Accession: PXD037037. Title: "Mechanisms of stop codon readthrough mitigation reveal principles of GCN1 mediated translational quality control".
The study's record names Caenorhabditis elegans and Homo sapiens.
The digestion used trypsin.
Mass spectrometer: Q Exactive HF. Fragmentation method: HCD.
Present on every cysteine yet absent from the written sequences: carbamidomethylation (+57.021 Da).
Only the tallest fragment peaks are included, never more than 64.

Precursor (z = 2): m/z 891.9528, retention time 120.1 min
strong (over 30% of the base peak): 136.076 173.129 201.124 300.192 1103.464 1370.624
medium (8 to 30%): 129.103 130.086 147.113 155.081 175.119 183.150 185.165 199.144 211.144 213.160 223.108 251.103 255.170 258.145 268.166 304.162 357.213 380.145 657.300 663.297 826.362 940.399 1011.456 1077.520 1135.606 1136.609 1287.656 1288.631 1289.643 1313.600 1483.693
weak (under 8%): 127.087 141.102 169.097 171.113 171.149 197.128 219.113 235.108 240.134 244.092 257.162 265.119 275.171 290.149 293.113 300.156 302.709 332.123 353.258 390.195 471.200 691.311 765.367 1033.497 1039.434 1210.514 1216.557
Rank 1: SLVIGPIYNYGSEDQK
Posterior probability: 0.99
Other possibilities: nothing close
Modified residues: none
Calculated monoisotopic mass: 1781.8836 Da
Matched intensity: 65%
Backbone bonds with an ion: 12 of 15
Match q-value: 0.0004
Protein: Probable glutaryl-CoA dehydrogenase, mitochondrial (F54D5.7, Q20772)
Location: 118-133
Organism: Caenorhabditis elegans
Precursor neutral mass: 1781.891 Da
Order not fixed by the main ion series: S1-L2, G11-E13
Interpreted peaks: y1+ +K 147.11; y2+ +Q 275.17; y3+ +D 390.20; y6+ +GSE 663.30; y7+ +Y 826.36; y8+ +N 940.40; y9+ +Y 1103.46; y10+ +I 1216.56; y11+ +P 1313.60; y11++ 657.30; y12+ +G 1370.62; y13+ +I 1483.69; b2+ +SL 201.12; b3+ +V 300.19; y1-H2O+ 129.10; y1-NH3+ 130.09; y2-H2O+ 257.16; y2-NH3+ 258.15; a2+ 173.13; internal-GP-CO 127.09; internal-GP 155.08; internal-IG 171.11; internal-PI-CO 183.15; internal-LV-CO 185.17; internal-PI 211.14; internal-LV 213.16; internal-DQ 244.09; internal-IGP 268.17; Y immonium 136.08